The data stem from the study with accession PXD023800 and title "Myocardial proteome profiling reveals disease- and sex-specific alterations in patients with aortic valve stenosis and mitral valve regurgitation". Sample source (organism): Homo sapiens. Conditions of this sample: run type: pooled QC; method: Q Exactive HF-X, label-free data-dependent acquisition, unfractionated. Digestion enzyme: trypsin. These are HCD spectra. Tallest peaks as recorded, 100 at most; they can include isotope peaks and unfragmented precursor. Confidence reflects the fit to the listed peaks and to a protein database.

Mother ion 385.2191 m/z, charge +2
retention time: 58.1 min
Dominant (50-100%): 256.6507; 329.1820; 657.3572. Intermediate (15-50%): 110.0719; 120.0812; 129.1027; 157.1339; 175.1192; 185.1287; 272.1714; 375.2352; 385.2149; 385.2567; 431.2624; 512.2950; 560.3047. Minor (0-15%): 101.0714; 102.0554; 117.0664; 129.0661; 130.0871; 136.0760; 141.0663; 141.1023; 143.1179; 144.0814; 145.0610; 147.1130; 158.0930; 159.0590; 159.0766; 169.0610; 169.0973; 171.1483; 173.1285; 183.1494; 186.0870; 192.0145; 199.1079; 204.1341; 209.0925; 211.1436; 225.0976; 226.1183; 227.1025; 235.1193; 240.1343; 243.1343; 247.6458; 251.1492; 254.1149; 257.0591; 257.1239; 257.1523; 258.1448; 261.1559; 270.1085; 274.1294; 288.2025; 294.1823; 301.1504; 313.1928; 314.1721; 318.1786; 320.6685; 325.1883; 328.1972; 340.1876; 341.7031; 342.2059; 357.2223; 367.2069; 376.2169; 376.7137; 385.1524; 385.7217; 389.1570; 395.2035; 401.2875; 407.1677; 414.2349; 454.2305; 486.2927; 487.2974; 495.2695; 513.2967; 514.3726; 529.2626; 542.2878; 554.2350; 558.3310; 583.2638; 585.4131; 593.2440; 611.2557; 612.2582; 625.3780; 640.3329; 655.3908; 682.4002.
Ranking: {"SGLHSLR": 0.99}
PTMs: none
Molecular formula: C32H56N12O10
Precursor error: -0.8 ppm
Explained intensity: 30%
Cleavages seen: 6 of 6
Residues whose order the peaks leave open: none
Peak annotations:
- 110.07: immonium H
- 117.07: a2
- 145.06: b2
- 158.09: y1-17
- 175.12: y1
- 240.13: b3-18
- 247.65: y4-18^2
- 256.65: y4^2
- 257.15: y4^2 isotope
- 258.14: b3
- 288.20: y2
- 313.19: y5^2
- 341.70: y6^2
- 342.21: y6^2 isotope
- 357.22: y3-18
- 367.21: a4
- 375.24: y3
- 376.22: parent-18^2
- 395.20: b4
- 495.27: y4-17
- 512.30: y4
- 513.30: y4 isotope
- 625.38: y5
- 682.40: y6